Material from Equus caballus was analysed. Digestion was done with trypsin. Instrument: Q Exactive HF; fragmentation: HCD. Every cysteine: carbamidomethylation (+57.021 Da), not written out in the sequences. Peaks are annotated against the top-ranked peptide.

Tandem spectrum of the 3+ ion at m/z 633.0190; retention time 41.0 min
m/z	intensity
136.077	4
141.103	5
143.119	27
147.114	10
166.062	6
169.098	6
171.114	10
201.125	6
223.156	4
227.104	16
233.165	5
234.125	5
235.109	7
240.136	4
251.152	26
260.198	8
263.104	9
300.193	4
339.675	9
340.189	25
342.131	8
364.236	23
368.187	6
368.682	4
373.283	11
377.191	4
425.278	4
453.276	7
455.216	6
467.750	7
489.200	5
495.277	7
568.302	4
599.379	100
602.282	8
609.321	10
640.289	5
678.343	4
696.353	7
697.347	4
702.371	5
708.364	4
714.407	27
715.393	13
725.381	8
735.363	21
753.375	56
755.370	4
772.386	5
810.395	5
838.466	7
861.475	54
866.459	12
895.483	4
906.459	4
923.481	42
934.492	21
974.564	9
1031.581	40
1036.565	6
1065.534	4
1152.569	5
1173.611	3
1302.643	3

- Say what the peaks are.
  147.114 → y1 +K
260.198 → y2 +L
373.283 → y3 +L
599.379 → y5 +PE
300.193 → y5^2
714.407 → y6 +D
861.475 → y7 +F
974.564 → y8 +L
1031.581 → y9 +G
251.152 → b2 +IH
364.236 → b3 +L
495.277 → b4 +M
609.321 → b5 +N
696.353 → b6 +S
753.375 → b7 +G
377.191 → b7^2
866.459 → b8 +I
923.481 → b9 +G
1036.565 → b10 +L
678.343 → b6-H2O
339.675 → b6-H2O^2
735.363 → b7-H2O
368.187 → b7-H2O^2
368.682 → b7-NH3^2
906.459 → b9-NH3
223.156 → a2
725.381 → a7
838.466 → a8
895.483 → a9
143.119 → GI-CO internal
171.114 → GI internal
227.104 → PE internal
235.109 → FD-CO internal
263.104 → FD internal
340.189 → PEL internal
342.131 → DPE internal
453.276 → PELL internal
455.216 → DPEL internal
489.200 → FDPE internal

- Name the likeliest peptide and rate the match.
  IHLMNSGIGLFDPELLK [0.99]